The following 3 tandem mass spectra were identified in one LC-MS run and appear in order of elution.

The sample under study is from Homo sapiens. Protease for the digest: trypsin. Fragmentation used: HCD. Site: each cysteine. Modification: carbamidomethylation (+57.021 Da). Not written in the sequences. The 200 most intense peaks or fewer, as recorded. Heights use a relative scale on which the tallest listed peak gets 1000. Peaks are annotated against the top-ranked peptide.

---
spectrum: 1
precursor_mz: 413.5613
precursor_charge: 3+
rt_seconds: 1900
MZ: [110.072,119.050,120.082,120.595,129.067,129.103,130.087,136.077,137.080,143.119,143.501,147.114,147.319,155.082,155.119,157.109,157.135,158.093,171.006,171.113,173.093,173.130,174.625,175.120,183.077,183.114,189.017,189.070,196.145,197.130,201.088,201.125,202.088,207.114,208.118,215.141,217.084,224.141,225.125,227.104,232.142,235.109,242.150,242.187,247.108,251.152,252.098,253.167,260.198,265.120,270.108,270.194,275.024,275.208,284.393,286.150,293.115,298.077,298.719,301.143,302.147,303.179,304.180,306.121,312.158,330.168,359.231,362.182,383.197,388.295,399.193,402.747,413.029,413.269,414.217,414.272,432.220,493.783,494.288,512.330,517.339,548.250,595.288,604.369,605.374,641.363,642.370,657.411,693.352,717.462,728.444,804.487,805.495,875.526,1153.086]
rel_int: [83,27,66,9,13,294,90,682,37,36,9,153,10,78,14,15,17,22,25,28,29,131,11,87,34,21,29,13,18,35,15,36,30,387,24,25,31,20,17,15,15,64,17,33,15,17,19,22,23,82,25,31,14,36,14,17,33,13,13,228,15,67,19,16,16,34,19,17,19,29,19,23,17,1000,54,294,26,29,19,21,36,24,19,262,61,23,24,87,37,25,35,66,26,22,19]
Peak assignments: y1 +K (147.114) | y2 +K (275.208) | y3 +I (388.295) | y4 +E (517.339) | y5 +S (604.369) | y6 +L (717.462) | y6++ (359.231) | y7 +S (804.487) | y7++ (402.747) | y8 +A (875.526) | b2 +AY (235.109) | y1-H2O (129.103) | y1-NH3 (130.087) | y9-H2O++ (493.783) | a2 (207.114) | internal-EA-CO (173.093) | internal-SL-CO (173.130) | internal-EA-H2O (183.077) | internal-SL-H2O (183.114) | internal-EA (201.088) | internal-SL (201.125) | internal-SE (217.084) | internal-IK (242.187) | internal-YE-CO (265.120) | internal-YE (293.115) | internal-LSE-H2O (312.158) | internal-LSE (330.168) | imm. Y (136.077) | imm. Y isotope (137.080) | a2 isotope (208.118) | y9-H2O++ isotope (494.288) | y5 isotope (605.374) | y7 isotope (805.495)
Assignment: AYEASLSEIKK
Confidence in the match: 0.99
Calculated monoisotopic mass: 1237.6554 Da
Share of listed intensity explained: 48%
Source protein: Microtubule-associated tumor suppressor 1 (MTUS1, Q9ULD2)

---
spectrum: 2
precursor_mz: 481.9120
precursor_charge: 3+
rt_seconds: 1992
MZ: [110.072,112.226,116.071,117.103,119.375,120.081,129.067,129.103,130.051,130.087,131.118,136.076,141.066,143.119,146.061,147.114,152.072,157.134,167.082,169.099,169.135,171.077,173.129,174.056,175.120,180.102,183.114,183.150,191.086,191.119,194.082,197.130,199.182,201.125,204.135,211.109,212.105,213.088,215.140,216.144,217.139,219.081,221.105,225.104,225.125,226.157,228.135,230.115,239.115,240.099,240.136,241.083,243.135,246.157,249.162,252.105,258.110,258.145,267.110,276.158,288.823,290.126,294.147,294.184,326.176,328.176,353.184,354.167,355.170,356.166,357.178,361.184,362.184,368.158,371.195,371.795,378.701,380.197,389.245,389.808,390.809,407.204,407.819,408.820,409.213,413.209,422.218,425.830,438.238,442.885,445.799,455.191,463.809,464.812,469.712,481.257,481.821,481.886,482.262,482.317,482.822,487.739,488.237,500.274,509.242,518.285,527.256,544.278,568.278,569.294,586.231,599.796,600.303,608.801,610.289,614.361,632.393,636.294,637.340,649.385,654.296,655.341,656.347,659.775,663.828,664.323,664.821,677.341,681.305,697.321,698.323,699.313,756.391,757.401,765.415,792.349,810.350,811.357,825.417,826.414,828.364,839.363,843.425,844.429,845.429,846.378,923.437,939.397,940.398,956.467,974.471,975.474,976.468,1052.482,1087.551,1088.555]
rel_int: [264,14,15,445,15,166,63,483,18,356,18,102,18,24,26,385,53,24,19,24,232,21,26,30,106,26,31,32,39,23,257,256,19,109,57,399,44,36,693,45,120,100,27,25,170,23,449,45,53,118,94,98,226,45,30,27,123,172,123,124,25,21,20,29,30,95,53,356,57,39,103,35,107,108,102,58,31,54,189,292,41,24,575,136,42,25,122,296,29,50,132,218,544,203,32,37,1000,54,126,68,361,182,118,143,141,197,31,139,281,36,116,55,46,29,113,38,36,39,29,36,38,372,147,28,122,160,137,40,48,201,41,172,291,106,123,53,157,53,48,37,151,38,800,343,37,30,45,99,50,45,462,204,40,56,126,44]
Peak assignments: y1 +K (147.114) | y2 +E (276.158) | y3 +L (389.245) | y4 +E (518.285) | y5 +H (655.341) | y5++ (328.176) | y6 +T (756.391) | y6++ (378.701) | y7 +S (843.425) | y7++ (422.218) | y8 +M (974.471) | y8++ (487.739) | y9 +L (1087.551) | y9++ (544.278) | y10++ +E (608.801) | b2 +VQ (228.135) | b3 +E (357.178) | y1-H2O (129.103) | y1-NH3 (130.087) | y2-H2O (258.145) | y4-H2O (500.274) | y5-H2O (637.340) | y7-H2O (825.417) | y7-H2O++ (413.209) | y8-H2O (956.467) | y10-H2O++ (599.796) | y11-H2O++ (663.828) | y11-NH3++ (664.323) | b2-NH3 (211.109) | internal-QEL-H2O (353.184) | internal-HEL-H2O (362.184) | internal-THE (368.158) | internal-QEL (371.195) | internal-HEL (380.197) | internal-STHE (455.191) | internal-HELE (509.242) | imm. H (110.072) | y8++ isotope (488.237) | y10-H2O++ isotope (600.303) | y5 isotope (656.347) | y11-NH3++ isotope (664.821) | y6 isotope (757.401) | y7-H2O isotope (826.414) | y7 isotope (844.429) | y7 2nd isotope (845.429) | y8 isotope (975.474) | y9 isotope (1088.555)
Assignment: VQELMSTHELEK
Confidence in the match: 0.99
Calculated monoisotopic mass: 1442.7075 Da
Share of listed intensity explained: 42%
Source protein: Microtubule-associated tumor suppressor candidate 2 (MTUS2, Q5JR59)

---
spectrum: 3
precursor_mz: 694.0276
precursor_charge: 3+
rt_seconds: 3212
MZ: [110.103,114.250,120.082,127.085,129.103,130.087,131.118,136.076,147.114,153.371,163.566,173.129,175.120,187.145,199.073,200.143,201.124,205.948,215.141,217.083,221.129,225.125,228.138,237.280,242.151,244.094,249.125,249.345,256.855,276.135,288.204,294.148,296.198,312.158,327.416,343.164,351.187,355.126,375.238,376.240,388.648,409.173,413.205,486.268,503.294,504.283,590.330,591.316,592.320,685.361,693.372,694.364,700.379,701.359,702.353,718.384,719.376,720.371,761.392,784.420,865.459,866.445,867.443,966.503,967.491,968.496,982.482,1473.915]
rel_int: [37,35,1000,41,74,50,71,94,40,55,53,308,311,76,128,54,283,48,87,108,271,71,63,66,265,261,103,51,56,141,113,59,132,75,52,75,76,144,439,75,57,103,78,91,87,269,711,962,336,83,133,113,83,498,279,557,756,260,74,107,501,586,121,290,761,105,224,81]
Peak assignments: y1 +R (175.120) | y2 +L (288.204) | y3 +S (375.238) | y4 +Q[Deamidated] (504.283) | y5 +S (591.316) | y6 +Q (719.376) | y7 +F (866.445) | y8 +T (967.491) | b2 +LS (201.124) | b6 (685.361) | b7 +V (784.420) | y4-H2O (486.268) | y6-H2O (701.359) | y6-NH3 (702.353) | y6-H2O++ (351.187) | b3-H2O (296.198) | b9-H2O (982.482) | a2 (173.129) | internal-TL-CO (187.145) | internal-DT-H2O (199.073) | internal-QV-CO (200.143) | internal-TL (215.141) | internal-DT (217.083) | internal-TF-CO (221.129) | internal-QV (228.138) | internal-LQ (242.151) | internal-QD (244.094) | internal-TF (249.125) | internal-FQ (276.135) | internal-DQV (343.164) | imm. F (120.082) | y3 isotope (376.240) | y5 isotope (592.320) | y7 isotope (867.443) | y8 isotope (968.496)
Assignment: LSLQDQVDTLTFQSQ[Deamidated]SLR
Confidence in the match: 0.85
Other candidates: LSLQDQVDTLTFQ[Deamidated]SQSLR (0.15)
Localization is not certain.
Calculated monoisotopic mass: 2079.0484 Da
Share of listed intensity explained: 69%
Source protein: Microtubule-associated tumor suppressor candidate 2 (MTUS2, Q5JR59)